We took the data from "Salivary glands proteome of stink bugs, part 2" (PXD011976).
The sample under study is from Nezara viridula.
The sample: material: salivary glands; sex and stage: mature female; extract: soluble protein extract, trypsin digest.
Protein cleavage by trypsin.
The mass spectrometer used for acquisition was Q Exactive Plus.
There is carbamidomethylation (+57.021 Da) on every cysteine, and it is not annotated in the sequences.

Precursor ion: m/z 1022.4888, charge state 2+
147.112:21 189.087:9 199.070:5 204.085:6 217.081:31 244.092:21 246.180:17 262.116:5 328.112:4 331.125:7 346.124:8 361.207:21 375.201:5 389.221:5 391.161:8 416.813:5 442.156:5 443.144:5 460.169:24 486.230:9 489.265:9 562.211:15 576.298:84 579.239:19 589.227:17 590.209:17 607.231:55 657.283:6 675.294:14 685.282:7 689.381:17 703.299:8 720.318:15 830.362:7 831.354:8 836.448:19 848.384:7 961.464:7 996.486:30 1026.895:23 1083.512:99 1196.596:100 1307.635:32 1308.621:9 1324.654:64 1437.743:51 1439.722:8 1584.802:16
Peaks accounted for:
y1	147.112
a2	189.087
b2-18	199.070
b2	217.081
internal-EN	244.092
y2	246.180
internal-NF	262.116
b3-18	328.112
internal-SQD	331.125
b3	346.124
y3	361.207
internal-NFL	375.201
internal-FLQ	389.221
internal-ENF	391.161
b4-18	442.156
b4-17	443.144
b4	460.169
y4	489.265
y5	576.298
a5	579.239
b5-18	589.227
b5-17	590.209
b5	607.231
y6	689.381
b6-17	703.299
b6	720.318
b7-18	830.362
b7-17	831.354
y7	836.448
b7	848.384
b8	961.464
y8	996.486
y9	1083.512
y10	1196.596
y11-17	1307.635
y11	1324.654
y12	1437.743
y13	1584.802
Sequence: SEENFLQLSCFISQDVK
Confidence: firm
PTMs: only the fixed ones | Elemental formula: C89H138N22O31S | Precursor mass error: +0.6 ppm | Matched intensity: 90% | Cleavages seen: 15 of 16 | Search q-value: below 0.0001 | Protein: Ubiquitin carboxyl-terminal hydrolase (NEZAVI_LOCUS3790, A0A9P0EAT1) | Position in protein: 251-267 | Protein's organism: Nezara viridula | Precursor neutral mass: 2042.963 Da | Stretches of unproven order: S1-E2